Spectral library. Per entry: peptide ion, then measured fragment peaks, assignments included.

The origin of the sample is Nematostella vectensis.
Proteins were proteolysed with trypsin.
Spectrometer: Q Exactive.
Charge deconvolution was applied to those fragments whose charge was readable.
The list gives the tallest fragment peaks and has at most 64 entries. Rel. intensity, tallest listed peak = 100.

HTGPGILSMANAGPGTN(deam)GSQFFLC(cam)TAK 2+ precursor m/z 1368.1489
{239.114, 1.6%} <b2>
{319.197, 2.0%} <y3>
{479.228, 5.1%} <y4>
{535.295, 1.0%} <a6>
{545.284, 1.5%} <b6-18>
{563.294, 2.1%} <b6>
{592.314, 3.5%} <y5>
{658.367, 1.2%} <b7-18>
{676.378, 3.1%} <b7>
{739.383, 3.3%} <y6>
{876.443, 1.5%} <b9-18>
{886.445, 2.1%} <y7>
{894.448, 1.1%} <b9>
{895.437, 1.7%}
{965.484, 2.9%} <b10>
{1061.512, 1.1%} <b11-18>
{1079.525, 2.0%} <b11>
{1132.554, 1.3%} <b12-18>
{1150.567, 7.6%} <b12>
{1158.560, 18.0%} <y10>
{1189.569, 1.4%} <b13-18>
{1207.589, 5.5%} <b13>
{1273.587, 5.7%} <y11>
{1300.114, 1.1%}
{1359.161, 1.0%}
{1370.119, 2.6%}
{1462.706, 2.3%} <b16>
{1509.733, 2.7%}
{1528.707, 5.7%} <y14>
{1577.734, 10.8%} <b17>
{1585.733, 7.9%} <y15>
{1656.766, 3.3%} <y16>
{1771.803, 1.5%}
{1842.842, 2.3%}
{1996.899, 1.1%} <b21>
{2059.923, 3.4%} <y20>
{2144.979, 1.1%}
{2161.053, 7.9%}
{2498.185, 5.9%}
{2674.250, 1.5%}
{2692.267, 1.6%}
{2699.279, 2.9%}
{2701.262, 2.0%}
{2718.274, 20.8%}
{2720.253, 2.6%}
{2735.287, 100.0%} <prec>
{3707.609, 1.1%}
Estimated confidence: 0.99